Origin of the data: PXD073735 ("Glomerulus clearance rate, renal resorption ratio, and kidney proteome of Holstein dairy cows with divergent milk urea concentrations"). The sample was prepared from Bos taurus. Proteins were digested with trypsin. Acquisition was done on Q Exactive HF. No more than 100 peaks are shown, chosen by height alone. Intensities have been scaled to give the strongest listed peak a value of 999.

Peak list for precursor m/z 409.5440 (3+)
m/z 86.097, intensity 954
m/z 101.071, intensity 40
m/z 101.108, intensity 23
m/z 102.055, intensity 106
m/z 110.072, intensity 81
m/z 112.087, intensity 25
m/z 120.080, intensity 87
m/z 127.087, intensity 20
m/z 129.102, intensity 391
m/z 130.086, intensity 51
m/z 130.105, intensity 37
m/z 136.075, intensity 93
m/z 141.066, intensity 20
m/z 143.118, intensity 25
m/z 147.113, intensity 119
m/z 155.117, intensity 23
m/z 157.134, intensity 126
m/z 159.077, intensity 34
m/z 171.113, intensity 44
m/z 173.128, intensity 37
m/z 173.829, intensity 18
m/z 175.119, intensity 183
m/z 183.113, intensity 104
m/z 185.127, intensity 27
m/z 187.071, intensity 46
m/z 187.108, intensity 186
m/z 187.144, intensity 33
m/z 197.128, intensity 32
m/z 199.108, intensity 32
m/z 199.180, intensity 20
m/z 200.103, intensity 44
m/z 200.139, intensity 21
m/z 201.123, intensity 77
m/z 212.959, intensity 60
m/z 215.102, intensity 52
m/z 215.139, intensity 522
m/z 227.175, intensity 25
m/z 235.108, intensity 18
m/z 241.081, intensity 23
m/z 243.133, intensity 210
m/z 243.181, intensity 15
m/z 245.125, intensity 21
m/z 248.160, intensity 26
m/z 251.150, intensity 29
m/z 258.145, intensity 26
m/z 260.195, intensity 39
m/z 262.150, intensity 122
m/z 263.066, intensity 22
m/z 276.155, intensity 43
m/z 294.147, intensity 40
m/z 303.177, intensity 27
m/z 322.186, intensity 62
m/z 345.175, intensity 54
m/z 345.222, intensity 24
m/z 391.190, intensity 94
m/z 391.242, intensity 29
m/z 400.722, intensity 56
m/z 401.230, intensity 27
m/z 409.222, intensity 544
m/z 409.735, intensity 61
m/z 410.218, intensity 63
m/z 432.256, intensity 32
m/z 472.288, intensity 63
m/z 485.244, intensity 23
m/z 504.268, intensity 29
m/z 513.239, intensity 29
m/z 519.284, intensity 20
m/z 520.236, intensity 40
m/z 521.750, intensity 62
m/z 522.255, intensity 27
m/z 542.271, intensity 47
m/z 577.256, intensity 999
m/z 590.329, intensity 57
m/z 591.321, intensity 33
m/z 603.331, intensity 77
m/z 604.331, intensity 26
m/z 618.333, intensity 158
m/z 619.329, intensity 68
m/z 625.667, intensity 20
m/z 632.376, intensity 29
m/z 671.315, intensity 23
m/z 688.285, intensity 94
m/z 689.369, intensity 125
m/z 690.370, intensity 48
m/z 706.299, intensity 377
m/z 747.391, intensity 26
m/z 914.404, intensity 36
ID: AIKDQEGYFR (firm, 99%)
Mods: none; Formula: C55H83N15O17; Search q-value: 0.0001; Precursor neutral mass: 1225.610 Da; Residues whose order the peaks leave open: A1-I2, D4-Q5
Assigned peaks:
imm(L/I): 86.097
imm(Q): 101.071
imm(K): 101.108
imm(E): 102.055
imm(R-NH3): 112.087
imm(F): 120.080
imm(Y): 136.075
a2+: 157.134
y1+: 175.119
b2+: 185.127
y2+: 322.186
y6-H2O++: 391.190
y3+: 485.244
y8-NH3++: 513.239
y8++: 521.750
y8++ 13C: 522.255
y4+: 542.271
y5+: 671.315
y7+: 914.404